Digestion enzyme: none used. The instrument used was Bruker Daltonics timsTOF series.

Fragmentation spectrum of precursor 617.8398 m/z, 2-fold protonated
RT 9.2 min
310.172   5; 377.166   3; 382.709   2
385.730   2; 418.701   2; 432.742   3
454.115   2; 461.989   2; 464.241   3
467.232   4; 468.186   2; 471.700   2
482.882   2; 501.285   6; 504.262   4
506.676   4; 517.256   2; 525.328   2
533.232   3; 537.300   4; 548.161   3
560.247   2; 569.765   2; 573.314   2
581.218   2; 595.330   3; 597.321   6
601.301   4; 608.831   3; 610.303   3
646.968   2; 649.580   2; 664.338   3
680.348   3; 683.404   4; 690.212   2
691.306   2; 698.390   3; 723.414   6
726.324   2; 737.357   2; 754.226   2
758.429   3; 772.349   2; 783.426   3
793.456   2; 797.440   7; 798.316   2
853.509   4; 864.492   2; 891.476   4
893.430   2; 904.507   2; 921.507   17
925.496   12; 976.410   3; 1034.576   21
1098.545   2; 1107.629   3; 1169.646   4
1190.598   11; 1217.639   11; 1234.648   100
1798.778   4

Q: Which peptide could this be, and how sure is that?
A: AEIGAKQVQKY, confident

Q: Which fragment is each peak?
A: 1034.576 -> y9, 921.507 -> y8, 925.496 -> b9, 797.440 -> b8, 310.172 -> y2, 537.300 -> y4, 698.390 -> b7, 608.831 -> parent-H2O^2, 680.348 -> b7-H2O, 432.742 -> y7^2, 573.314 -> y10-H2O^2, 864.492 -> y7, 904.507 -> y8-NH3, 793.456 -> y6

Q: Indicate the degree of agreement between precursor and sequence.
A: The m/z should be 617.8431 in theory, so the error is -5.4 ppm.

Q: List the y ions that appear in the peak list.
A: y2, y4, y6, y7, y8 and y9.

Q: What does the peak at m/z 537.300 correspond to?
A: Identity of m/z 537.300: y4 - the last 4 residues (VQKY), charge 1+.